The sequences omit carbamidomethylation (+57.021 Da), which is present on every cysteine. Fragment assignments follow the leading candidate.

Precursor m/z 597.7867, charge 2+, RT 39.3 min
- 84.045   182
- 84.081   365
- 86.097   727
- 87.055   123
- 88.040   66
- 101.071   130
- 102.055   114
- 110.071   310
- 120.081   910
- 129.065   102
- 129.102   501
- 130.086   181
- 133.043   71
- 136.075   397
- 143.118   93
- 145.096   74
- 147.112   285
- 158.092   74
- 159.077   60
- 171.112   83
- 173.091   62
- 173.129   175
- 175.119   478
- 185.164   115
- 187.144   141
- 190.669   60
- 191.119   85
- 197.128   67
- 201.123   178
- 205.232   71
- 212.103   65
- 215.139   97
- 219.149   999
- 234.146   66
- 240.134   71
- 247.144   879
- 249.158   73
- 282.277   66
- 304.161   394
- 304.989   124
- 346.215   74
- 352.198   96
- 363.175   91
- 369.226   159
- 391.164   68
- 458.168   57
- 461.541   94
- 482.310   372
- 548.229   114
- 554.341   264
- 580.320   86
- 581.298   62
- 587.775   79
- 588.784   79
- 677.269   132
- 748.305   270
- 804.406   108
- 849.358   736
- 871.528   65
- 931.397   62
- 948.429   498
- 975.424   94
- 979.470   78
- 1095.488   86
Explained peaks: {"Imm-E-H2O": 84.045, "Imm-D": 88.040, "Imm-E": 102.055, "Imm-F": 120.081, "internal TA-CO": 145.096, "y1-NH3": 158.092, "internal TA": 173.091, "internal VT-CO": 173.129, "y1": 175.119, "internal VT": 201.123, "a2": 219.149, "b2": 247.144, "y2": 304.161, "b3": 346.215, "y4": 548.229, "p-H2O(2+)": 588.784, "y5": 677.269, "y6": 748.305, "y7": 849.358, "y8-NH3": 931.397, "y8": 948.429, "y9": 1095.488}
Rank 1: VFVTAEEDER
P(correct): 99%
Molecular formula: C51H79N13O20
Calculated monoisotopic mass: 1193.5564 Da
Observed mass: 1193.559 Da

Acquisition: Digestion: trypsin. Fragment spectra were generated by HCD and measured on Q Exactive HF-X.